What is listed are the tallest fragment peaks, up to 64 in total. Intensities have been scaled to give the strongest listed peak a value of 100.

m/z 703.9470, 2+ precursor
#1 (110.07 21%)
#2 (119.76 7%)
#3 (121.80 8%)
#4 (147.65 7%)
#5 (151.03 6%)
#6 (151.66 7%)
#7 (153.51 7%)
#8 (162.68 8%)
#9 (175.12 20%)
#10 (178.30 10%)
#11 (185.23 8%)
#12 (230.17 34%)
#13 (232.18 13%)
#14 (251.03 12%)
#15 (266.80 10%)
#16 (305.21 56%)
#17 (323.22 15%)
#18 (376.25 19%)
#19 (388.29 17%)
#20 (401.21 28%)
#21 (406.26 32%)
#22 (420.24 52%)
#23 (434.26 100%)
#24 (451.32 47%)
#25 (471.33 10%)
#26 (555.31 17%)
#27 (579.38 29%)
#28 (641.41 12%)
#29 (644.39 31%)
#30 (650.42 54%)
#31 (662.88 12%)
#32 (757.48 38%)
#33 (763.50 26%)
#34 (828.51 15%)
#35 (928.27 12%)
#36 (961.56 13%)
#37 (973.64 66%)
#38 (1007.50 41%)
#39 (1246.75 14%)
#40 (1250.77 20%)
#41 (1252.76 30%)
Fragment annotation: y1 = 451.32 | y2 = 579.38 | y3 = 650.42 | y4 = 763.50 | y6 = 973.64 | b1 = 434.26 | b3 = 644.39 | b4 = 757.48 | b5 = 828.51 | a1 = 406.26 | whole tag = 305.21
Plausible peptides: {"[+304.2071]-EPLIAQK[+304.2071]": "near certain, 98%"}
Modifications: a TMTpro tag on the N-terminus and a TMTpro tag on K7
Elemental formula: C52[13C]14H113N11[15N]4O17
Calculated monoisotopic mass: 1405.8790 Da
Precursor mass error: +0.3 ppm
Bond coverage: 5 of 6
Precursor neutral mass: 1405.879 Da
Stretches of unproven order: P2-L3

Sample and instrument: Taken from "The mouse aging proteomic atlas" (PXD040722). Sample origin: Mus musculus. Sample details: strain: C57BL/6J; genotype: wild type; mixed in run: ages 6, 15, 24 and 30 months. Protein cleavage by trypsin. The spectra were recorded on Orbitrap Fusion Lumos.